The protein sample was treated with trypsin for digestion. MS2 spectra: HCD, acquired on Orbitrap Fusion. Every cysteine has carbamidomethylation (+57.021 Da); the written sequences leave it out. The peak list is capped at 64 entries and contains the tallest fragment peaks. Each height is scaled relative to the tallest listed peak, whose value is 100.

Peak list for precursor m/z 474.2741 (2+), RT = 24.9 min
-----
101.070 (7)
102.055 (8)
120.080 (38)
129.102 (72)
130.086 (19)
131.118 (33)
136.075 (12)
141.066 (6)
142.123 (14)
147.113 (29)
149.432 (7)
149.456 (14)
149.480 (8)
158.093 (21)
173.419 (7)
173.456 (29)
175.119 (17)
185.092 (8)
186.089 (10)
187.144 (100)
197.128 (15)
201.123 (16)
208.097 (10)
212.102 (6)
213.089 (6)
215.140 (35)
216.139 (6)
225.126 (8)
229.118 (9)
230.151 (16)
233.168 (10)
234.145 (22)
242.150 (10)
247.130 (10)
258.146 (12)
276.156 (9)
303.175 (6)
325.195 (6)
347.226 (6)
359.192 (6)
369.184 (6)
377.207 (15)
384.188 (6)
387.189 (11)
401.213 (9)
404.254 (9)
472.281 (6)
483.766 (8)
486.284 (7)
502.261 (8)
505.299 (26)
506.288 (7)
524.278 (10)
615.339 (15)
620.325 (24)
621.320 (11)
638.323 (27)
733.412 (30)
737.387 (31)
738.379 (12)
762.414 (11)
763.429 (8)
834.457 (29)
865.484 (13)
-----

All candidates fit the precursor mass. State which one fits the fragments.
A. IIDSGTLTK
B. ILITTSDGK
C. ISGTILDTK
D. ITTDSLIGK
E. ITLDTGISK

Candidate E. Count of matched b and y ions: 2 for A, 2 for B, 6 for C, 4 for D and 9 for E.

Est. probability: 99%
Assigned peaks: 129.102 = y1-H2O, 130.086 = y1-NH3, 147.113 = y1, 187.144 = a2, 197.128 = b2-H2O, 215.140 = b2, 234.145 = y2, 258.146 = int GIS, 347.226 = y3, 359.192 = int TGIS, 387.189 = int LDTG, 404.254 = y4, 505.299 = y5, 620.325 = y6, 733.412 = y7, 834.457 = y8